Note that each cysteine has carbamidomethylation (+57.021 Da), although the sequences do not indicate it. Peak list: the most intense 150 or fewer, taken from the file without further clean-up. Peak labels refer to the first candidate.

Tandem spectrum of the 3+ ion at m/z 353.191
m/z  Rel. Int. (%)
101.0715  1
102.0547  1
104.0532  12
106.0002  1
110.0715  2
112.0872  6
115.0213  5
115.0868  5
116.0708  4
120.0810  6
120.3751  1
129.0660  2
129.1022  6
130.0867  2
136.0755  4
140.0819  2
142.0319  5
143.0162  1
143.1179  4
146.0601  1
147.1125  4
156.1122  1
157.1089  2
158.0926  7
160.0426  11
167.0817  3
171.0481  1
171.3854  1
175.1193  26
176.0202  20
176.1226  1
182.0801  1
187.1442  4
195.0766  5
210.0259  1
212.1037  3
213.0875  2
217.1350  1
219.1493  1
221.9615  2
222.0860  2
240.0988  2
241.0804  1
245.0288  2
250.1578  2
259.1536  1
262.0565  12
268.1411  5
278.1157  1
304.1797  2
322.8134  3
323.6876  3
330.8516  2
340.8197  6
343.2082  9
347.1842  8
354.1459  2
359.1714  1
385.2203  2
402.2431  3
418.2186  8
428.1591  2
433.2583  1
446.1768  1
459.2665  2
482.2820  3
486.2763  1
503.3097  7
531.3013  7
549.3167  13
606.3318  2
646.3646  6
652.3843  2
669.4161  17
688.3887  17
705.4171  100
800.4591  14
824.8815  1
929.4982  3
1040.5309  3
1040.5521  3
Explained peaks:
- 175.12: y1
- 343.21: y3
- 250.16: y4^2+
- 669.42: y6
- 800.46: y7
- 929.50: y8
- 446.18: b4
- 157.11: y1-18
- 158.09: y1-17
- 482.28: y4-17
- 652.38: y6-17
- 240.10: b2-18
- 241.08: b2-17
- 428.16: b4-18
- 101.07: a1
- 347.18: precursor-18^3+
- 102.05: Imm-E
- 104.05: Imm-M
- 112.09: Imm-R-17
- 176.12: y1 iso1
Peptide call: QEMGIRPAR
Certainty: 0.99
PTMs: none; Bonds covered: 7 of 8; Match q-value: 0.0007; Precursor neutral mass: 1056.551 Da; Residues whose order the peaks leave open: P7-A8

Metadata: Digestion enzyme: trypsin. Acquisition instrument: Orbitrap Fusion. Charge deconvolution was applied to those fragments whose charge was readable.